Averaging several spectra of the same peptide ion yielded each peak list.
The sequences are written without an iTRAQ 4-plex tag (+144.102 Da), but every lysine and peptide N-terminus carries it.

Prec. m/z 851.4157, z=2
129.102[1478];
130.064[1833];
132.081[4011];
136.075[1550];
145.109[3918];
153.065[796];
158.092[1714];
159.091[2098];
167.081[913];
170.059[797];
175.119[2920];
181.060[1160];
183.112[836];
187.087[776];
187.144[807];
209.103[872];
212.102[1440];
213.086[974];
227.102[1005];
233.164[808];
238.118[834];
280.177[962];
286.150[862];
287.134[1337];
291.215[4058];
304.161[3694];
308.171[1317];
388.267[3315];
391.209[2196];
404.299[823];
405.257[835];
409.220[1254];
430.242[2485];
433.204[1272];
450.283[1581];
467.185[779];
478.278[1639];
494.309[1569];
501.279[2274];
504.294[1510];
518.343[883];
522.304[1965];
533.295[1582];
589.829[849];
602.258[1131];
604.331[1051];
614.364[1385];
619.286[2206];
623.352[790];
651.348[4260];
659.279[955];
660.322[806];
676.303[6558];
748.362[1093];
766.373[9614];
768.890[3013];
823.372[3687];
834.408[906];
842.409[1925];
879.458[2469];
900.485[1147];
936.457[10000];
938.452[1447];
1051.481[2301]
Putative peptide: YTLEDLFGWEER
Probability correct: 99%
Modified residues: only the fixed ones
Backbone bonds with an ion: 11 of 11
Residues whose order the peaks leave open: none
Annotated peaks:
936.457,y7
766.373,b5
676.303,y5
651.348,b4
145.109,intact tag
304.161,y2
823.372,y6
175.119,y1
879.458,b6
1051.481,y8
619.286,y4
391.209,b2-18
159.091,immonium W
522.304,b3
842.409,prec-18^2+
158.092,y1-17
494.309,a3
136.075,immonium Y
504.294,b3-18
287.134,y2-17
308.171,b1
433.204,y3
409.220,b2
602.258,y4-17
748.362,b5-18
280.177,a1
659.279,y5-17
286.150,y2-18
623.352,a4

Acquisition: The specimen is from Plasmodium falciparum. Peptide fragmentation: HCD.